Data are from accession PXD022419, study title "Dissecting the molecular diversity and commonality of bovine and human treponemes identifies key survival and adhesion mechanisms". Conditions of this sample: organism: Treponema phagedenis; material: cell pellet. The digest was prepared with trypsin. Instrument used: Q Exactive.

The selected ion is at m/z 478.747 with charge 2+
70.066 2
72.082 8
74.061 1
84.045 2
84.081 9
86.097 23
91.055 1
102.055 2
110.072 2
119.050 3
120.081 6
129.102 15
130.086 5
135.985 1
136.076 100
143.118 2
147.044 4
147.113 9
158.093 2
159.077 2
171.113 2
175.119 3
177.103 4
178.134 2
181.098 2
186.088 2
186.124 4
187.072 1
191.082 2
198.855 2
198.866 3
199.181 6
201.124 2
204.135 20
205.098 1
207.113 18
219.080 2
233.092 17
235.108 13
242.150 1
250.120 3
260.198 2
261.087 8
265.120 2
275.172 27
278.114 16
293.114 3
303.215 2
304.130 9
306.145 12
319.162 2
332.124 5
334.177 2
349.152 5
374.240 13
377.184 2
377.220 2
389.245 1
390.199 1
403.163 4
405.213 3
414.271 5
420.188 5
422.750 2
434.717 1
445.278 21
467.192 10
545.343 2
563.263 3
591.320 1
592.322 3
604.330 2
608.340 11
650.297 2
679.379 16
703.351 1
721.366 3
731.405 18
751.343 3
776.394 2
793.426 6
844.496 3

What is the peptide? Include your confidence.
YNAYAVAGK, probability 0.99

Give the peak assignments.
136.076 [Y immonium], 275.172 [y3], 445.278 [y5], 204.135 [y2], 207.113 [int. AY-28], 278.114 [b2], 679.379 [y7], 129.102 [y1-18], 235.108 [int. AY], 374.240 [y4], 608.340 [y6], 147.113 [y1], 84.081 [K-17 immonium], 72.082 [V immonium], 261.087 [b2-17], 793.426 [y8], 349.152 [b3], 420.188 [int. NAYA], 130.086 [y1-17], 332.124 [b3-17], 186.124 [y2-18], 405.213 [int. AYAV], 250.120 [a2], 334.177 [int. YAV], 171.113 [int. AV], 143.118 [int. AV-28], 186.088 [int. NA], 158.093 [int. NA-28], 776.394 [y8-17], 591.320 [y6-17], 242.150 [int. AVA]
Likely also present: GFTSC(+57.02)VER (2+, m/z 478.22): 175.119 [y1], 205.098 [b2], 306.145 [b3], 563.263 [y4], 650.297 [y5], 751.343 [y6]